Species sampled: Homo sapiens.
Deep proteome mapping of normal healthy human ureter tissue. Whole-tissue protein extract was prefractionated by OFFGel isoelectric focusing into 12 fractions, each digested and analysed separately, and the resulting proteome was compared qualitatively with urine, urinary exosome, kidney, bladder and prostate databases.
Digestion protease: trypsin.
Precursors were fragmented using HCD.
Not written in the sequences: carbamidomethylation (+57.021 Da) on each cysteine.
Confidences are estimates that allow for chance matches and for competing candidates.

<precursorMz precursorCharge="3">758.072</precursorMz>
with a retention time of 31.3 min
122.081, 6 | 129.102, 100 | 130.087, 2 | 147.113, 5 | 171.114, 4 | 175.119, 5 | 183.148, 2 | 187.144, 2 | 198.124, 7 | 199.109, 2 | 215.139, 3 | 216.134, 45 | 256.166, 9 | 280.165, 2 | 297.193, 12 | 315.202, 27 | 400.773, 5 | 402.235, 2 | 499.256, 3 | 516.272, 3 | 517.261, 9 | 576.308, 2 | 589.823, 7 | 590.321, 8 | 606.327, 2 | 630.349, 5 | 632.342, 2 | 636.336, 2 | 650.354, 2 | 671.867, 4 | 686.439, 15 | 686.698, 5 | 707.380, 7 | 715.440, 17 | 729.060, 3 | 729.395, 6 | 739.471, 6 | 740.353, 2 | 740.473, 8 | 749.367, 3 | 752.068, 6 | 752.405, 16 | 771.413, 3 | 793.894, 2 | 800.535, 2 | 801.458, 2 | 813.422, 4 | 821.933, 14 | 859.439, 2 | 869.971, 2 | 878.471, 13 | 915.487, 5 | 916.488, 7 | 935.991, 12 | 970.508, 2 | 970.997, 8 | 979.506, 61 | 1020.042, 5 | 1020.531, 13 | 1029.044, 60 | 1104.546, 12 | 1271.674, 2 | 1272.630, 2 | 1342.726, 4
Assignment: SKVSDLTQAANKNNDALRQAK
How sure: 99%
Chemical formula: C93H162N32O34
Share of listed intensity explained: 80%
Bond coverage: 14 of 20
Order not fixed by the main ion series: N11-N13, A16-A20
Annotation: 147.11 -> y1, 686.44 -> y6, 801.46 -> y7, 915.49 -> y8, 1271.67 -> y11, 636.34 -> y11²⁺, 1342.73 -> y12, 671.87 -> y12²⁺, 707.38 -> y13²⁺, 771.41 -> y14²⁺, 821.93 -> y15²⁺, 878.47 -> y16²⁺, 935.99 -> y17²⁺, 979.51 -> y18²⁺, 1029.04 -> y19²⁺, 729.06 -> y20³⁺, 216.13 -> b2, 315.20 -> b3, 402.24 -> b4, 517.26 -> b5, 630.35 -> b6, 859.44 -> b8, 793.89 -> b15²⁺, 129.10 -> y1-H2O, 130.09 -> y1-NH3, 813.42 -> y15-NH3²⁺, 869.97 -> y16-NH3²⁺, 970.51 -> y18-H2O²⁺, 971.00 -> y18-NH3²⁺, 1020.04 -> y19-H2O²⁺, 1020.53 -> y19-NH3²⁺, 198.12 -> b2-H2O, 199.11 -> b2-NH3, 297.19 -> b3-H2O, 499.26 -> b5-H2O, 752.07 -> precursor-H2O³⁺, 752.41 -> precursor-NH3³⁺, 187.14 -> int. LT-CO, 215.14 -> int. LT, 729.40 -> y20³⁺ isotope